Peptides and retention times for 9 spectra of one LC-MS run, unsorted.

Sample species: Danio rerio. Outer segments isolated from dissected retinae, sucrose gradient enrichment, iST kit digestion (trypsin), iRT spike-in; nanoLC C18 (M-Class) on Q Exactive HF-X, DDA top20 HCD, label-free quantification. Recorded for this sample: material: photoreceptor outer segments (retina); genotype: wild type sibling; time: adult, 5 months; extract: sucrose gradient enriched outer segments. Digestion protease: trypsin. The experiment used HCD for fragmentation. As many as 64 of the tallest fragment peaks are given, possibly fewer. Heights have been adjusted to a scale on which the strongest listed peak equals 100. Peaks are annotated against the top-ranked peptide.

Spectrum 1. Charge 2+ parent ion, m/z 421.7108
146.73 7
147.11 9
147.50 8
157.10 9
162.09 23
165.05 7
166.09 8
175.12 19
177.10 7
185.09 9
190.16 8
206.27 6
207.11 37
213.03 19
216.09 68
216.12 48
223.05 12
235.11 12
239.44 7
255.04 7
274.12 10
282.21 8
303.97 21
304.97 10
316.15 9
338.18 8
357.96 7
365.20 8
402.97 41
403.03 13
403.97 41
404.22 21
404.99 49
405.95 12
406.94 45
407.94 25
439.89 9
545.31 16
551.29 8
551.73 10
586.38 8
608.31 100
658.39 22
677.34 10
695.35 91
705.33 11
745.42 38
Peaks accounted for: 175.12: y1 | 404.22: y3 | 551.29: y4 | 608.31: y5 | 695.35: y6 | 235.11: b2 | 677.34: y6-H2O | 274.12: b3-H2O | 207.11: a2
Call: FSGFTQR
Estimated probability: 98%
Recorded at 32.3 min

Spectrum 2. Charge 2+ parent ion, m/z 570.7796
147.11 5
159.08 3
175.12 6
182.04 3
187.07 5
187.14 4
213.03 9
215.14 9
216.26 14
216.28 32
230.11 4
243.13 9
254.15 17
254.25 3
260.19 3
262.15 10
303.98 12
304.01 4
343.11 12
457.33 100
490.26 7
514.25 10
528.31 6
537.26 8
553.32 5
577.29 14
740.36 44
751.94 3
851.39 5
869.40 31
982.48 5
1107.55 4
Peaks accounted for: 175.12: y1 | 262.15: y2 | 490.26: y4 | 577.29: y5 | 740.36: y6 | 869.40: y7 | 982.48: y8 | 159.08: b2 | 851.39: y7-H2O | 254.15: b3-H2O
Call: GTIEYSVESR
Estimated probability: 99%
Recorded at 33.3 min

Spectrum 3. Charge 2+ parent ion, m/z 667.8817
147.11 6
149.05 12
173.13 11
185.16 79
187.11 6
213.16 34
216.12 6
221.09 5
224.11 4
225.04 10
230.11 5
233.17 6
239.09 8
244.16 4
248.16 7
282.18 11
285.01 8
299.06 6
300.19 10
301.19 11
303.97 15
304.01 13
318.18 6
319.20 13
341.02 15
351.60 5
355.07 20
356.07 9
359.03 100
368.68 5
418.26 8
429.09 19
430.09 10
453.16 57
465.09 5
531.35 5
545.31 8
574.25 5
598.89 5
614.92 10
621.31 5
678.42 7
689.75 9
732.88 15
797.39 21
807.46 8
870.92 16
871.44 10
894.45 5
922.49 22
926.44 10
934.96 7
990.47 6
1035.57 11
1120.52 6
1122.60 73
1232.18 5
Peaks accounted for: 147.11: y1 | 248.16: y2 | 319.20: y3 | 418.26: y4 | 531.35: y5 | 678.42: y6 | 807.46: y7 | 922.49: y8 | 1035.57: y9 | 1122.60: y10 | 213.16: b2 | 300.19: b3 | 301.19: y3-H2O | 282.18: b3-H2O | 185.16: a2
Call: LVSLDEFLVATK
Estimated probability: 99%
Likely also present: LGFLNEQQFEEWVRPHDMLGPK, 4+, precursor 668.33. Ions: 244.16: y2 | 318.18: b3 | 545.31: b5 | 797.39: y7 | 894.45: y8
Recorded at 97.5 min

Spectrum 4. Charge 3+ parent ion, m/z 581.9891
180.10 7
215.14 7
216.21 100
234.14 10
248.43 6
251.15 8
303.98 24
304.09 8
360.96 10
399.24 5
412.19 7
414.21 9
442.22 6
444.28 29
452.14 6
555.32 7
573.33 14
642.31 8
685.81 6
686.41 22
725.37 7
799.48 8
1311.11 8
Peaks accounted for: 234.14: y2 | 444.28: y4 | 573.33: y5 | 686.41: y6 | 799.48: y7 | 251.15: b2 | 414.21: b3 | 642.31: b5 | 555.32: y5-H2O | 725.37: b6-H2O
Call: IHYLDTTTLIEPISK
Estimated probability: 99%
Recorded at 76.6 min

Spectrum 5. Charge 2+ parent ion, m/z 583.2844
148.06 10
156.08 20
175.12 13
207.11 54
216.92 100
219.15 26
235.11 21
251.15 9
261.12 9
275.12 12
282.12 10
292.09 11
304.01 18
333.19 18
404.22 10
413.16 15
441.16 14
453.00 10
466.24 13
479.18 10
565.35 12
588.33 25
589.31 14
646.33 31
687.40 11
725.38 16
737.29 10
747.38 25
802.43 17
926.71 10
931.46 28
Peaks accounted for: 175.12: y1 | 588.33: y4 | 687.40: y5 | 802.43: y6 | 931.46: y7 | 466.24: y7(2+) | 235.11: b2 | 479.18: b4 | 207.11: a2
Call: SFEDVHLYR
Estimated probability: 99%
Recorded at 49.9 min

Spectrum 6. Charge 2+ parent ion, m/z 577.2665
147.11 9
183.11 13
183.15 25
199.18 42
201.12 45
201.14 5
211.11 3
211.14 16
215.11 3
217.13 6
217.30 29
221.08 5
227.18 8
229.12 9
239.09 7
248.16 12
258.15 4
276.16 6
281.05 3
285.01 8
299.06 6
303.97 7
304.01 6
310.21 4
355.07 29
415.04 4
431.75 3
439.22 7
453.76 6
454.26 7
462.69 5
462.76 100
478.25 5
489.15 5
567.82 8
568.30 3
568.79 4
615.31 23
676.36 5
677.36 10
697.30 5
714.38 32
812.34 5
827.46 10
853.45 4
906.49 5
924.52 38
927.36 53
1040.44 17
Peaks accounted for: 147.11: y1 | 276.16: y2 | 439.22: y3 | 697.30: y5 | 812.34: y6 | 927.36: y7 | 1040.44: y8 | 227.18: b2 | 258.15: y2-H2O | 199.18: a2 | 489.15: internal DDEE
Call: IIDDEEYEK
Estimated probability: 99%
Recorded at 28.6 min

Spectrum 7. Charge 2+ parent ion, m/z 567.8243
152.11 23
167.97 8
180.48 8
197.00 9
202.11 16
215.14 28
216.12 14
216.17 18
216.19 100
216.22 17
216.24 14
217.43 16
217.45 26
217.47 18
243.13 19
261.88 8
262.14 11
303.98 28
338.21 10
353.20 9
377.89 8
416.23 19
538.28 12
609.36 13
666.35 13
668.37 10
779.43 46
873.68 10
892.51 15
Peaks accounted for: 262.14: y2 | 538.28: y4 | 666.35: y5 | 779.43: y6 | 892.51: y7 | 243.13: b2 | 338.21: b3-H2O | 215.14: a2
Call: ELILQYLDK
Estimated probability: 99%
Recorded at 84.6 min

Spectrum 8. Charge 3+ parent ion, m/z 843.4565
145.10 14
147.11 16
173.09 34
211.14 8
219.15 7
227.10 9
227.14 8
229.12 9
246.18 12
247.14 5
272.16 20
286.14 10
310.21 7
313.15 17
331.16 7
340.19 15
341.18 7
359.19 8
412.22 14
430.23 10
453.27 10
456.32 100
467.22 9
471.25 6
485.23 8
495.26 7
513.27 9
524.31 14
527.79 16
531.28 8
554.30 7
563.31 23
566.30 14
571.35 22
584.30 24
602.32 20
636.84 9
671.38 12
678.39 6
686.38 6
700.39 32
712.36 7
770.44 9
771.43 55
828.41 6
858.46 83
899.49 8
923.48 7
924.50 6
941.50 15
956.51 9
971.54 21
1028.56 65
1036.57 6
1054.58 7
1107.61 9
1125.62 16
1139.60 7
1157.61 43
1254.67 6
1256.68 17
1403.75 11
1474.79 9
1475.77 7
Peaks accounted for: 147.11: y1 | 246.18: y2 | 456.32: y4 | 571.35: y5 | 700.39: y6 | 771.43: y7 | 858.46: y8 | 971.54: y9 | 1028.56: y10 | 1157.61: y11 | 1256.68: y12 | 1403.75: y13 | 1474.79: y14 | 173.09: b2 | 272.16: b3 | 359.19: b4 | 430.23: b5 | 531.28: b6 | 602.32: b7 | 828.41: b9 | 941.50: b10 | 1054.58: b11 | 1125.62: b12 | 1139.60: y11-H2O | 341.18: b4-H2O | 412.22: b5-H2O | 513.27: b6-H2O | 584.30: b7-H2O | 923.48: b10-H2O | 1036.57: b11-H2O | 1107.61: b12-H2O | 1254.67: b13-H2O | 145.10: a2 | 211.14: internal PL | 219.15: internal FV-CO | 227.10: internal PE | 229.12: internal VE | 247.14: internal FV | 286.14: internal VEG | 310.21: internal PLV | 331.16: internal SATA | 340.19: internal PEI | 453.27: internal PEII | 524.31: internal PEIIA | 671.38: internal PEIIAF
Call: TAVSATAPEIIAFVEGLSAEDPLVK
Estimated probability: 99%
Recorded at 99.1 min

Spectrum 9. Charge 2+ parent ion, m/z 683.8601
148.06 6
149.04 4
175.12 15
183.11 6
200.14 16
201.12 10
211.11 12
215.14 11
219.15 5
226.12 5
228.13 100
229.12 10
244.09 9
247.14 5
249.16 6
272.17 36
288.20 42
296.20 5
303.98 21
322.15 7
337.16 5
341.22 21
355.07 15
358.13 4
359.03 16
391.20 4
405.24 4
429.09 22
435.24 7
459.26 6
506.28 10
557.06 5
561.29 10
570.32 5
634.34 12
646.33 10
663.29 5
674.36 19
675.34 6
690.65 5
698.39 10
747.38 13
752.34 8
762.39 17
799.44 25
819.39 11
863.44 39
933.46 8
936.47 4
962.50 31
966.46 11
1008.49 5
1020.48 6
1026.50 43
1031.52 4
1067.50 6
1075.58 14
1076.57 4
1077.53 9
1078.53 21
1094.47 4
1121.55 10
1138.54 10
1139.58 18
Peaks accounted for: 175.12: y1 | 322.15: y2 | 435.24: y3 | 506.28: y4 | 634.34: y5 | 762.39: y6 | 863.44: y7 | 1026.50: y8 | 1139.58: y9 | 228.13: b2 | 341.22: b3 | 698.39: y6-CH4SO | 799.44: y7-CH4SO | 962.50: y8-CH4SO | 1008.49: y8-H2O | 1075.58: y9-CH4SO | 561.29: y9-H2O(2+) | 211.11: b2-NH3 | 200.14: a2 | 675.34: precursor-NH3(2+) | 391.20: internal NIY
Call: INIYTQQAIM[Oxidation]R
Estimated probability: 99%
Recorded at 48.4 min